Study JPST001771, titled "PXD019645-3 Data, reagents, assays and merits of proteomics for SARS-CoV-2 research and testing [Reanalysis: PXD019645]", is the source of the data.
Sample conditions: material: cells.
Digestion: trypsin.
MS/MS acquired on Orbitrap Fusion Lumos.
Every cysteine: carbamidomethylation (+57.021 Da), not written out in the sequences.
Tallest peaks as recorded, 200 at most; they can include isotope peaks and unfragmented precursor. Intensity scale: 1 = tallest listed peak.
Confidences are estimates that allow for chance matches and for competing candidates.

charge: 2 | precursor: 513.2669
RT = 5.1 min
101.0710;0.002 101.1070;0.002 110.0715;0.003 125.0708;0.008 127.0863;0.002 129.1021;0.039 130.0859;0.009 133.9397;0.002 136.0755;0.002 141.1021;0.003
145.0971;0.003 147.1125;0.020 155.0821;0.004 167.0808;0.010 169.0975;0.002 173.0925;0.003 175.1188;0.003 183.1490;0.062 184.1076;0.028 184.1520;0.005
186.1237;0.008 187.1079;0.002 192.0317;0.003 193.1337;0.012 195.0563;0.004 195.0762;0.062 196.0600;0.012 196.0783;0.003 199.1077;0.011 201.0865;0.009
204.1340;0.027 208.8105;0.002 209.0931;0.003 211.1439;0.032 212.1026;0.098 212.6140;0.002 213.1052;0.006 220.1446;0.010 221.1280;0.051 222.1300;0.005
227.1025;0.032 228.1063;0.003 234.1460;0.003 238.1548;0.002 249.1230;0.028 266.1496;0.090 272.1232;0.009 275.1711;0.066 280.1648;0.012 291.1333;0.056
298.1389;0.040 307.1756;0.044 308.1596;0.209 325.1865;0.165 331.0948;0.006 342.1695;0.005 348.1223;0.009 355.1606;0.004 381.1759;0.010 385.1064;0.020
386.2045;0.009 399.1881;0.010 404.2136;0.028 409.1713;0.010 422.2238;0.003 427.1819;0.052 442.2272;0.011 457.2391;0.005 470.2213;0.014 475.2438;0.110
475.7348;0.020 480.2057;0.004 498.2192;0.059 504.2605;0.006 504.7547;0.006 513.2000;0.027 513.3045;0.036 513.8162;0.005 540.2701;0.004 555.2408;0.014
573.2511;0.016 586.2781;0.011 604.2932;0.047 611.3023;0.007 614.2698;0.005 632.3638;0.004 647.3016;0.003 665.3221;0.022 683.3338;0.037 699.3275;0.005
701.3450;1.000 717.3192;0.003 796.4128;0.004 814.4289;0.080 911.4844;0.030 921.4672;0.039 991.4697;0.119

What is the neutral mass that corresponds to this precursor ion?
(m/z − 1.00728) × 2 = 1024.519 Da.

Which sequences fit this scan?
1) NPLPEAEAGK, very high

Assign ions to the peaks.
y(1) (147.1125) | y(2) (204.1340) | y(3) (275.1711) | y(4) (404.2136) | y(6) (604.2932) | y(7) (701.3450) | y(8) (814.4289) | y(9) (911.4844) | b(2) (212.1026) | b(3) (325.1865) | y(1)-H2O (129.1021) | y(1)-NH3 (130.0859) | y(2)-H2O (186.1237) | y(2)-NH3 (187.1079) | y(4)-H2O (386.2045) | y(5)-H2O (457.2391) | y(6)-H2O (586.2781) | y(7)-H2O (683.3338) | y(7)-H2O²⁺ (342.1695) | y(8)-H2O (796.4128) | b(2)-NH3 (195.0762) | b(3)-H2O (307.1756) | b(3)-NH3 (308.1596) | a(2) (184.1076) | parent-H2O²⁺ (504.2605) | parent-NH3²⁺ (504.7547) | int. EA-CO (173.0925) | int. PL-CO (183.1490) | int. PE-CO (199.1077) | int. EA (201.0865) | int. PE-H2O (209.0931) | int. PL (211.1439) | int. PE (227.1025) | int. AEA (272.1232) | int. PEA (298.1389) | int. PEAE (427.1819) | int. PEAEA (498.2192) | int. PEAEAG (555.2408) | K immonium (101.1070) | int. PL-CO M+1 (184.1520) | b(2)-NH3 M+1 (196.0783) | b(2) M+1 (213.1052) | int. PE M+1 (228.1063)

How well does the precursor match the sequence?
The calculated value is m/z 513.2667, and the resulting error is +0.3 ppm.

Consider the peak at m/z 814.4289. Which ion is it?
m/z 814.4289 represents y(8), namely the last 8 residues (LPEAEAGK), charge 1+.